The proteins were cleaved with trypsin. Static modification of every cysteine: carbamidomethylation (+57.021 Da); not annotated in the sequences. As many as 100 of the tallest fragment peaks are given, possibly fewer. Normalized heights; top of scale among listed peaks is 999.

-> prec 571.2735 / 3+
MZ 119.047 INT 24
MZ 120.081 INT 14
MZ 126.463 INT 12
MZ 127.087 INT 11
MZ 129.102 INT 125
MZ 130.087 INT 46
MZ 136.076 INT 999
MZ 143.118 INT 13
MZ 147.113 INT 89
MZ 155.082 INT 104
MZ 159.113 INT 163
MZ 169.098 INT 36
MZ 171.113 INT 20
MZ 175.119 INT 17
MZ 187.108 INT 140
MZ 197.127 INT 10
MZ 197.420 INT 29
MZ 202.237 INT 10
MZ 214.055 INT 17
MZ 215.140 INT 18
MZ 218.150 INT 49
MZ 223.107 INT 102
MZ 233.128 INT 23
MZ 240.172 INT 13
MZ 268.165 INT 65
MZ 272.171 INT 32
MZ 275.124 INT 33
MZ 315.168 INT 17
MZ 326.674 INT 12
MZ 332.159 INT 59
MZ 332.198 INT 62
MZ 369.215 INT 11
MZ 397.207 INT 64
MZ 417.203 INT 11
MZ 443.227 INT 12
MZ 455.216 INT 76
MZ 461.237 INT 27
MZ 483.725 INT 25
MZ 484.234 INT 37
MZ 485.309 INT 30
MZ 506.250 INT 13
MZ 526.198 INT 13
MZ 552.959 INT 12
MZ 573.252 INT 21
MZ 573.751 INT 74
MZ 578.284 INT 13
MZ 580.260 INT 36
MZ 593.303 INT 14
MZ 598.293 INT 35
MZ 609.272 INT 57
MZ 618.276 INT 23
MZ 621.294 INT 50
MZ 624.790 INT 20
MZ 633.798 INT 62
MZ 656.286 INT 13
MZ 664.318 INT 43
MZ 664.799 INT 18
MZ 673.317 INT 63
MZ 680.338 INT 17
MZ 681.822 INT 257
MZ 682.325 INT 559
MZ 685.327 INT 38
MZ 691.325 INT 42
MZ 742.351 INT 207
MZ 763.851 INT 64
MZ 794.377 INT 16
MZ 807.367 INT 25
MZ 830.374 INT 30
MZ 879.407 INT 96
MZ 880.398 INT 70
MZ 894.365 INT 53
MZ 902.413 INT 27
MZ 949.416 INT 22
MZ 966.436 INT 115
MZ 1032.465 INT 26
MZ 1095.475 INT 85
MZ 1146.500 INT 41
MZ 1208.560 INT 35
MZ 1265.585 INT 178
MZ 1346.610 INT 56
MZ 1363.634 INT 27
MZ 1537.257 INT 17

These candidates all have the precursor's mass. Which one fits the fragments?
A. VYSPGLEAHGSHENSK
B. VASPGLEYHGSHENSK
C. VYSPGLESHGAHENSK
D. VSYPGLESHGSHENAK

Candidate D. Per candidate, the matched b and y ions number 8 for A, 3 for B, 10 for C and 14 for D.

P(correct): 99%
Fragment assignments: int PG-28 at 127.087; y1-18 at 129.102; y1-17 at 130.087; immonium Y at 136.076; int GL-28 at 143.118; y1 at 147.113; int PG at 155.082; a2 at 159.113; b2-18 at 169.098; int GL at 171.113; b2 at 187.108; y2 at 218.150; int PGL at 268.165; y3-17 at 315.168; b3-18 at 332.159; int PGLE at 397.207; y4-18 at 443.227; y4 at 461.237; y9^2 at 483.725; y5 at 598.293; int PGLESH at 621.294; y12-17^2 at 624.790; y13-17^2 at 673.317; y13^2 at 681.822; y6 at 685.327; y7 at 742.351; y8 at 879.407; y9-17 at 949.416; y9 at 966.436; y10 at 1095.475; y11 at 1208.560; y12 at 1265.585